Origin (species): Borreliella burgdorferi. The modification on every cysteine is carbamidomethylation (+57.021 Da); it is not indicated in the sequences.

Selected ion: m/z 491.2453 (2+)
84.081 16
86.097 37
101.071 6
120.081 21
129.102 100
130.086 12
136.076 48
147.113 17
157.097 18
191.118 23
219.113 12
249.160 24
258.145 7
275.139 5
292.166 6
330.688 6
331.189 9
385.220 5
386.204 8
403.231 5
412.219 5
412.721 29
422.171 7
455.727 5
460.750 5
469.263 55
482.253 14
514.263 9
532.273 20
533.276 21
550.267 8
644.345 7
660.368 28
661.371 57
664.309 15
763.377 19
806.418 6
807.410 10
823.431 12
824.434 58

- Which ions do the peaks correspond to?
  - 147.113: y(1)
- 422.171: y(3)
- 550.267: y(4)
- 664.309: y(5)
- 763.377: y(6)
- 455.727: y(7)^2
- 219.113: b(2)
- 129.102: y(1)-H2O
- 130.086: y(1)-NH3
- 191.118: a(2)
- 84.081: immonium K-NH3
- 120.081: immonium F

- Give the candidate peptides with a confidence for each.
  AFVNKCDK
Match confidence: almost certain

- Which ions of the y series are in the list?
  y1, y3, y4, y5, y6 and y7.

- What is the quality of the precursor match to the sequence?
  By calculation the m/z is 491.2448, which means an error of +1.1 ppm.